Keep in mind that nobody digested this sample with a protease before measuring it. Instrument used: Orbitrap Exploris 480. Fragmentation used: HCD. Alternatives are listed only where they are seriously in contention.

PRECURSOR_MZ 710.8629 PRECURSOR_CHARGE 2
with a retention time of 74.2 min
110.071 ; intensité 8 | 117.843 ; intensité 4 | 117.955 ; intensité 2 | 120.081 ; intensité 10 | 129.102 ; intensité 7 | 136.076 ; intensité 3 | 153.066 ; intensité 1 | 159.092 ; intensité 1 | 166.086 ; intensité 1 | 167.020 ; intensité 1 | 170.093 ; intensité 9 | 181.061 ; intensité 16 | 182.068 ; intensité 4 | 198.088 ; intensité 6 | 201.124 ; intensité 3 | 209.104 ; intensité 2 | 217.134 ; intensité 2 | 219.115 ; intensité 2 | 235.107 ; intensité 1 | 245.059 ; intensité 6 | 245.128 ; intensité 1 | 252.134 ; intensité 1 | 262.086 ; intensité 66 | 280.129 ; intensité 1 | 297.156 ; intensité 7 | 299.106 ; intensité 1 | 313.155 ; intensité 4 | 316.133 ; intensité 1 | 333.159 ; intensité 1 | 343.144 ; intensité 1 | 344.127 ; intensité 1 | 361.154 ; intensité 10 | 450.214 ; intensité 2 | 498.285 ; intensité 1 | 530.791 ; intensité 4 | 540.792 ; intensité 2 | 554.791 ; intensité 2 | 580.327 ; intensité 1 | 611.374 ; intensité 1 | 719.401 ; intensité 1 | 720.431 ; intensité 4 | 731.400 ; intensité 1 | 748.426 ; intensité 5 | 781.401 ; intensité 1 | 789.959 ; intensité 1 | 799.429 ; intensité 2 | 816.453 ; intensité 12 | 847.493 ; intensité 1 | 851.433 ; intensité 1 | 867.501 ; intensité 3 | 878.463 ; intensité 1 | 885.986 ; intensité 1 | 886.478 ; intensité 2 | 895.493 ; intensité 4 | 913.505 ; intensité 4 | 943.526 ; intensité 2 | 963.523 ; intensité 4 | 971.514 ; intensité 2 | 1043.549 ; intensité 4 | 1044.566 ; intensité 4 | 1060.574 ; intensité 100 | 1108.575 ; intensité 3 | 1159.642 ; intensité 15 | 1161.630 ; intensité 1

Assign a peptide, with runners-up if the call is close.
NM[Oxidation]VPFPRLHFF
Reliability: secure, 99%

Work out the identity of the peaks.
m/z 110.071: imm. H
m/z 120.081: imm. F
m/z 166.086: y1
m/z 198.088: b2-CH4SO
m/z 217.134: internal PF-CO
m/z 245.059: b2-NH3
m/z 245.128: internal PF
m/z 262.086: b2
m/z 297.156: b3-CH4SO
m/z 313.155: y2
m/z 333.159: a3
m/z 343.144: b3-H2O
m/z 344.127: b3-NH3
m/z 361.154: b3
m/z 450.214: y3
m/z 498.285: internal PFPR
m/z 530.791: y8(2+)
m/z 554.791: b9(2+)
m/z 580.327: y9(2+)
m/z 719.401: y5
m/z 748.426: internal PFPRLH
m/z 799.429: y6-NH3
m/z 816.453: y6
m/z 943.526: a8
m/z 963.523: y7
m/z 971.514: b8
m/z 1043.549: y8-NH3
m/z 1060.574: y8
m/z 1108.575: b9
m/z 1159.642: y9

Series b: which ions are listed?
b2, b3, b8 and b9.

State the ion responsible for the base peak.
Ion y8 is the peak at m/z 1060.574: the last 8 residues (PFPRLHFF), charge 1+.